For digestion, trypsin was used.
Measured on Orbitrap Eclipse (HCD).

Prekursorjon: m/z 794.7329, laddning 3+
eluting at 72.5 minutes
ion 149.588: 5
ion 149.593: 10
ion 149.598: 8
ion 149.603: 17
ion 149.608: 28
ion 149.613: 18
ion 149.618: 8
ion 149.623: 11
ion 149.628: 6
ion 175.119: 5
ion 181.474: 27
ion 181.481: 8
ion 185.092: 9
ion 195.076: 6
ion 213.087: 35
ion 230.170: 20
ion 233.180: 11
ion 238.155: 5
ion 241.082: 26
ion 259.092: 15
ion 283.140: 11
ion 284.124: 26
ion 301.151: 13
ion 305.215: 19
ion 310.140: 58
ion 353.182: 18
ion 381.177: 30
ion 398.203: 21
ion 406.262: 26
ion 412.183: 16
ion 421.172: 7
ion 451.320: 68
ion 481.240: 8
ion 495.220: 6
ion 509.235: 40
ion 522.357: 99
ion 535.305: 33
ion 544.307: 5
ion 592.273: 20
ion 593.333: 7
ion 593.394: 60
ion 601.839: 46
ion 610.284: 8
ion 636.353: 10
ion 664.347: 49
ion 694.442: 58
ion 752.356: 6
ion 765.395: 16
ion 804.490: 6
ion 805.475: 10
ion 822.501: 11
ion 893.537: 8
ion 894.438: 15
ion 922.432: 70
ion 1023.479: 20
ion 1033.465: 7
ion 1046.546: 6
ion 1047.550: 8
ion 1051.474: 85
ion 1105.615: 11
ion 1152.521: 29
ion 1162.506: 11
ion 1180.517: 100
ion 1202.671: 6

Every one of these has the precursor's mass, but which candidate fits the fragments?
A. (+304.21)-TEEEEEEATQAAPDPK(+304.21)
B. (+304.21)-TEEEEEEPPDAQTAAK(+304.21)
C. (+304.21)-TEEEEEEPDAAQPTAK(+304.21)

(+304.21)-TEEEEEEPPDAQTAAK(+304.21) (B).

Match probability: 0.99
Matched peaks: 185.092 (internal-PD-CO), 213.087 (internal-PD), 241.082 (internal-EE-H2O), 259.092 (internal-EE), 283.140 (internal-AQT-H2O), 284.124 (internal-PDA), 301.151 (internal-AQT), 305.215 (intact tag), 310.140 (internal-PPD), 381.177 (internal-PPDA), 406.262 (b1), 412.183 (internal-PDAQ), 451.320 (y1), 509.235 (internal-PPDAQ), 522.357 (y2), 535.305 (b2), 544.307 (y8-H2O++), 593.394 (y3), 601.839 (y9++), 610.284 (internal-PPDAQT), 636.353 (a3), 664.347 (b3), 694.442 (y4), 804.490 (y5-H2O), 805.475 (y5-NH3), 822.501 (y5), 893.537 (y6), 894.438 (a5), 922.432 (b5), 1023.479 (a6), 1033.465 (b6-H2O), 1051.474 (b6), 1105.615 (y8), 1152.521 (a7), 1162.506 (b7-H2O), 1180.517 (b7), 1202.671 (y9)